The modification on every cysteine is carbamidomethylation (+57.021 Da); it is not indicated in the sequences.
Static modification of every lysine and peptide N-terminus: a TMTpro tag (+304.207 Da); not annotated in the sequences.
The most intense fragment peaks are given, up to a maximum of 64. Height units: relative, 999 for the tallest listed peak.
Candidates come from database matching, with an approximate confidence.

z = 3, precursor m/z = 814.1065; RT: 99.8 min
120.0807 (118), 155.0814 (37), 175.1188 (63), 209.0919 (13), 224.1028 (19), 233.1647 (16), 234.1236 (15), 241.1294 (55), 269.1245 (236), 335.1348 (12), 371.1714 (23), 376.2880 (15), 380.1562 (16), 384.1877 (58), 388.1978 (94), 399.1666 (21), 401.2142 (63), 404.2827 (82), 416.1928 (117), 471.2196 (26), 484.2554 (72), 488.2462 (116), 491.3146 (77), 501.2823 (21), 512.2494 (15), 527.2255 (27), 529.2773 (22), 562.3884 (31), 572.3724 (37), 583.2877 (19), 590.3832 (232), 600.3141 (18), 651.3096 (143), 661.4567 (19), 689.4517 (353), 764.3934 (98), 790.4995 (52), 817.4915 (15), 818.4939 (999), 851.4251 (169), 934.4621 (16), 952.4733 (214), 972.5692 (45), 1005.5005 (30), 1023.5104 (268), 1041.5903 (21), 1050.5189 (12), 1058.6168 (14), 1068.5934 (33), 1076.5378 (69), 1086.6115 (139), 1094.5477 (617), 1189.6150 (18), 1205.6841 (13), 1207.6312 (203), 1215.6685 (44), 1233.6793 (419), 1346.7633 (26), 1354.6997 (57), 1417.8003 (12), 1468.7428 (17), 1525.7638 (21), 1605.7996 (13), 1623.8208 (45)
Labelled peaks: y1 +R 175.1188, y3 +PE 401.2142, y4 +S 488.2462, y5 +Y 651.3096, y6 +L 764.3934, y7 +S 851.4251, y8 +T 952.4733, y9 +A 1023.5104, y10 +A 1094.5477, y11 +I 1207.6312, y12 +F 1354.6997, y13 +N 1468.7428, y14 +G 1525.7638, b1 +V 404.2827, b2 +S 491.3146, b3 +V 590.3832, b4 +V 689.4517, b5 +E 818.4939, b7 +PG 972.5692, b8 +N 1086.6115, b9 +F 1233.6793, b10 +I 1346.7633, b11 +A 1417.8003, y3-NH3 384.1877, y4-NH3 471.2196, y8-H2O 934.4621, y9-H2O 1005.5005, y10-H2O 1076.5378, y11-H2O 1189.6150, y15-NH3 1605.7996, b3-H2O 572.3724, b8-H2O 1068.5934, b9-H2O 1215.6685, a1 376.2880, a3 562.3884, a4 661.4567, a5 790.4995, a8 1058.6168, a9 1205.6841, PG internal 155.0814, PGN internal 269.1245, PGNF internal 416.1928, PGNFI internal 529.2773, PGNFIA internal 600.3141, immonium F 120.0807
Leading candidate: VSVVEPGNFIAATSLYSPER (secure)
Chemical formula: C104[13C]7H175N25[15N]2O34
Monoisotopic mass: 2439.2970 Da
Matched intensity: 91%
Backbone bonds with an ion: 18 of 19
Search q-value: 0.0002
Protein: D-beta-hydroxybutyrate dehydrogenase, mitochondrial (Bdh1, P29147)
Species: Rattus norvegicus

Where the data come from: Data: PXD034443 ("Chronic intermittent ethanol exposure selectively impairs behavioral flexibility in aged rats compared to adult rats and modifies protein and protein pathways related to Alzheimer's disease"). The sample is from Rattus norvegicus. Recorded for this sample: material: hippocampus; time: young adult (8 weeks old at start); tmt mix: ethanol gavage and water gavage rats; fraction: 8. The proteins were cleaved with trypsin. Analysis was carried out on Q Exactive HF.